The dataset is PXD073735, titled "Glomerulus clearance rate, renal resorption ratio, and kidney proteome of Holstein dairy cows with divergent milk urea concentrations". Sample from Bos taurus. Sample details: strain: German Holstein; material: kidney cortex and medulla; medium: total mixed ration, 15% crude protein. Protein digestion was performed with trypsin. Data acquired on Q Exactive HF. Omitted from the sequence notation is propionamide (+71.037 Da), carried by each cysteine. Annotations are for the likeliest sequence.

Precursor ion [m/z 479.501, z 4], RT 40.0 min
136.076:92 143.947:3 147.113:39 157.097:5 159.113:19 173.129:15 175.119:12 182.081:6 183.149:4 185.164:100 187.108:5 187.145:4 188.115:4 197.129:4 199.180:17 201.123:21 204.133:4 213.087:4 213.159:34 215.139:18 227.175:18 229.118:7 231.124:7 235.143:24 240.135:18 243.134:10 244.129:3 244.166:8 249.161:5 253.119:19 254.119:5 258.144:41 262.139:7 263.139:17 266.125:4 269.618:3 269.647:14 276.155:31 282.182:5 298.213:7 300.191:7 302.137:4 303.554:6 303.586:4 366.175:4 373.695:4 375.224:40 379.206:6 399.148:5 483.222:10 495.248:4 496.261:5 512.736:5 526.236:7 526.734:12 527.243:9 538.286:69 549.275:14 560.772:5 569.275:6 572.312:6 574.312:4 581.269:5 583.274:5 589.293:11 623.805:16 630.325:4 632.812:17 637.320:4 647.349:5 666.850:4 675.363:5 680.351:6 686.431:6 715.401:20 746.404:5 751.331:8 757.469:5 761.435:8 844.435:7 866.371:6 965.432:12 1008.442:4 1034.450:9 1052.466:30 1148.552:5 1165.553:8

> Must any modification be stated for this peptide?
No, nothing to report.

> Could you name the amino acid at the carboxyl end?
That is lysine (K).

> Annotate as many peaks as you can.
  147.113 y1 +K
  276.155 y2 +E
  375.224 y3 +V
  188.115 y3(2+)
  538.286 y4 +Y
  269.647 y4(2+)
  213.159 b2 +VI
  300.191 b3 +S
  496.261 b9(2+)
  589.293 b11(2+) +AD
  632.812 b12(2+) +S
  258.144 y2-H2O
  282.182 b3-H2O
  761.435 b7-H2O
  623.805 b12-H2O(2+)
  680.351 b13-H2O(2+)
  185.164 a2
  159.113 SV-CO internal
  173.129 IS-CO internal
  187.108 SV internal
  201.123 IS internal
  213.087 PD internal
  229.118 VE internal
  235.143 YV-CO internal
  244.129 DK internal
  263.139 YV internal
  302.137 SVD internal
  399.148 PDAD internal
  136.076 Imm-Y

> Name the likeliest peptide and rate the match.
VISVDKHPDADSLYVEK
Match confidence: 99%

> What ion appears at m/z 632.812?
m/z 632.812 is identified as b12(2+), representing the first 12 residues (VISVDKHPDADS), charge 2+.

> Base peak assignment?
The identity of the m/z 185.164 peak is a2: the first 2 residues (VI), charge 1+, minus CO.